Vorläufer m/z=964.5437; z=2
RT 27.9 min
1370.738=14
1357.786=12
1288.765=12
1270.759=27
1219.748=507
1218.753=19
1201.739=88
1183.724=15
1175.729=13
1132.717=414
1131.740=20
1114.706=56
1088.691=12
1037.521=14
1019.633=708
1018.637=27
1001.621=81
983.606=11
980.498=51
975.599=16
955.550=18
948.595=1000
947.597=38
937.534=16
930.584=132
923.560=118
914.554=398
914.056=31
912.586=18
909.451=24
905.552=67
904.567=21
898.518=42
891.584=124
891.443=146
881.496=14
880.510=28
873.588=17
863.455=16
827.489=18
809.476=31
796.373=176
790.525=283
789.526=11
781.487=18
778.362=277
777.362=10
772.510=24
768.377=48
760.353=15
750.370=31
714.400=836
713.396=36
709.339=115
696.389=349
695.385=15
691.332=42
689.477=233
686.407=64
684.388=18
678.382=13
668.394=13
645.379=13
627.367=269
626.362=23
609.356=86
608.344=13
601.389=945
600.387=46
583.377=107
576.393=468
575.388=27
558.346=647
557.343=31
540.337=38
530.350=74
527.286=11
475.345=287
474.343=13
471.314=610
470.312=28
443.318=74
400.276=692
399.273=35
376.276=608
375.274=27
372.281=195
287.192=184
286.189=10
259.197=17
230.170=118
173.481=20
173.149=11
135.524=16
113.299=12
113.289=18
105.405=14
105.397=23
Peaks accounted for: y1 = 376.276, y2 = 475.345, y3 = 576.393, y4 = 689.477, y5 = 790.525, y7 = 948.595, y8 = 1019.633, y9 = 1132.717, y10 = 1219.748, y11 = 1370.738, b1 = 287.192, b2 = 400.276, b3 = 471.314, b4 = 558.346, b5 = 709.339, b6 = 796.373, b7 = 909.451, b8 = 980.498, b9 = 1037.521, y5-18 = 772.510, y7-18 = 930.584, y8-18 = 1001.621, y9-18 = 1114.706, y10-18 = 1201.739, b4-18 = 540.337, b5-18 = 691.332, b6-18 = 778.362, b7-18 = 891.443, a1 = 259.197, a2 = 372.281, a3 = 443.318, a4 = 530.350, a6 = 768.377, cleaved tag = 230.170
Suggested sequence: (tmt)-GLASC(triox)SLAGTTLTVK(tmt)
Confidence: good
Monoisotopic mass: 1927.0702 Da | Bonds covered: 14 of 14 | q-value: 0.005 | Neutral mass: 1927.073 Da | Order not fixed by the main ion series: none

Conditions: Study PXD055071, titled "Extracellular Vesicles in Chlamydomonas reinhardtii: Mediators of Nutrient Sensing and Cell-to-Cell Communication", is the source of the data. Derived from Chlamydomonas reinhardtii. Digest: trypsin. How were the spectra acquired? On Orbitrap Fusion, using HCD.